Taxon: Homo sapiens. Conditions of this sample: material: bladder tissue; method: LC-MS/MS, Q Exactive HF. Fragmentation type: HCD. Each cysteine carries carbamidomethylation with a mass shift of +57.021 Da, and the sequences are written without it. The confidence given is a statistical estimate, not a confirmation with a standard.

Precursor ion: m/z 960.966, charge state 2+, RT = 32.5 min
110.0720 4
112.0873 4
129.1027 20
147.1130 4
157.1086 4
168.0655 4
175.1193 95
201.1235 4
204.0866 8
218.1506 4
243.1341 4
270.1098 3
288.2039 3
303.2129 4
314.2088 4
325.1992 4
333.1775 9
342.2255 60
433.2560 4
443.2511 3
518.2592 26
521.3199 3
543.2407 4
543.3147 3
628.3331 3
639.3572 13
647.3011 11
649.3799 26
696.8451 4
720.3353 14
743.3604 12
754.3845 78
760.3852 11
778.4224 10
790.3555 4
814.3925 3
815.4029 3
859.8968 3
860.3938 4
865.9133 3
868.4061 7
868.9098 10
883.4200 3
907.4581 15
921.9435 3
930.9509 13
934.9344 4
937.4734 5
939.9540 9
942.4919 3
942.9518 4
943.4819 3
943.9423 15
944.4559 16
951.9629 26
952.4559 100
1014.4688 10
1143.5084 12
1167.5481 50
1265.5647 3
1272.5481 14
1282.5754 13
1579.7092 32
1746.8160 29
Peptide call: GKRPAEDMEEEQAFKR
ID confidence: 0.99
Calculated monoisotopic mass: 1919.9160 Da | Intensity explained: 72% | Bonds covered: 10 of 15 | Residues whose order the peaks leave open: G1-K2, P4-E6, M8-E9, A13-F14
Matched peaks: {"imm R-NH3": 112.0873, "y(1)-H2O": 157.1086, "y(1)": 175.1193, "y(2)": 303.2129, "b(3)-NH3": 325.1992, "b(3)": 342.2255, "y(3)-NH3": 433.2560, "y(4)": 521.3199, "b(6)": 639.3572, "y(5)": 649.3799, "b(7)": 754.3845, "y(6)": 778.4224, "y(13)^2+": 790.3555, "y(14)-NH3^2+": 859.8968, "y(14)-NH3^2+ isotope": 860.3938, "y(14)^2+": 868.4061, "y(14)^2+ isotope": 868.9098, "y(7)": 907.4581, "precursor-H2O^2+": 951.9629, "precursor-NH3^2+": 952.4559, "b(9)": 1014.4688, "b(10)": 1143.5084, "y(9)": 1167.5481, "b(11)": 1272.5481, "y(10)": 1282.5754, "y(13)": 1579.7092, "b(15)": 1746.8160}